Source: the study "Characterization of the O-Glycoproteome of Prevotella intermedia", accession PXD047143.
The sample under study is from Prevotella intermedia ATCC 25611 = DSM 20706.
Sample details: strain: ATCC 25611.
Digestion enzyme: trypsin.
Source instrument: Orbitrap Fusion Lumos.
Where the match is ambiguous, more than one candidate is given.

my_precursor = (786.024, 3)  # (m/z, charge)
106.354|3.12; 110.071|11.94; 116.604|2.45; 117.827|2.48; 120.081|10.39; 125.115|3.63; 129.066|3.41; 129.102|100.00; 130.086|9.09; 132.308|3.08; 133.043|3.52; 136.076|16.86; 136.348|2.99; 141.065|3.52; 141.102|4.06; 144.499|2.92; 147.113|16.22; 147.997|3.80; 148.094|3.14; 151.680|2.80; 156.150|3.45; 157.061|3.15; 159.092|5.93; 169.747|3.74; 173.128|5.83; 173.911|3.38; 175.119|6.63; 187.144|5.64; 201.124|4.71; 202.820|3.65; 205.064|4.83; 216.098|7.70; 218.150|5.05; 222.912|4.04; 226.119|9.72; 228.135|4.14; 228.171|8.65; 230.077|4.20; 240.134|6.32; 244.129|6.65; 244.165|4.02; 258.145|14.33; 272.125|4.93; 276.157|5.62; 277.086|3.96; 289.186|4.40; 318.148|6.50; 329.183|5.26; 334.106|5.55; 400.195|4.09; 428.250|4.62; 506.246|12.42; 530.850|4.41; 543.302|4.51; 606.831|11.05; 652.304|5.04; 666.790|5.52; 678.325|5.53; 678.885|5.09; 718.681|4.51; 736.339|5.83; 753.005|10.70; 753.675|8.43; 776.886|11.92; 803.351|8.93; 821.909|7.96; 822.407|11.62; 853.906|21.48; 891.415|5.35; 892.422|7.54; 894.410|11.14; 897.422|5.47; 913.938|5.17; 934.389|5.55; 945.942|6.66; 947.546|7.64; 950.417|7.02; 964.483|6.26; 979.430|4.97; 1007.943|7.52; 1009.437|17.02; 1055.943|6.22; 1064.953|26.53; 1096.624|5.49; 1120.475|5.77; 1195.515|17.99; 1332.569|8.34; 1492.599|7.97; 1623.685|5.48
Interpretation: VKDGGFFLC[+57.0215]HWDGTTETEEK, 0.99
PTMs: carbamidomethylation on C9 | Formula: C104H150N26O35S | Cleavages seen: 14 of 19 | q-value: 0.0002 | Protein match: Proline--tRNA ligase (proS, A0A2M8M3A4) | Precursor neutral mass: 2355.050 Da
Ion assignments:
  110.071 imm H
  120.081 imm F
  129.102 y1-H2O
  130.086 y1-NH3
  133.043 imm C(cam)
  147.113 y1
  159.092 imm W
  228.171 b2
  230.077 internal-DGG
  258.145 y2-H2O
  276.157 y2
  318.148 y5(2+)
  506.246 y4
  666.790 y11(2+)
  736.339 y6
  753.005 y19(3+)
  803.351 y13(2+)
  894.410 y8
  950.417 y15(2+)
  1009.437 y9
  1055.943 y18-H2O(2+)
  1064.953 y18(2+)
  1120.475 y19-NH3(2+)
  1195.515 y10
  1332.569 y11
  1492.599 y12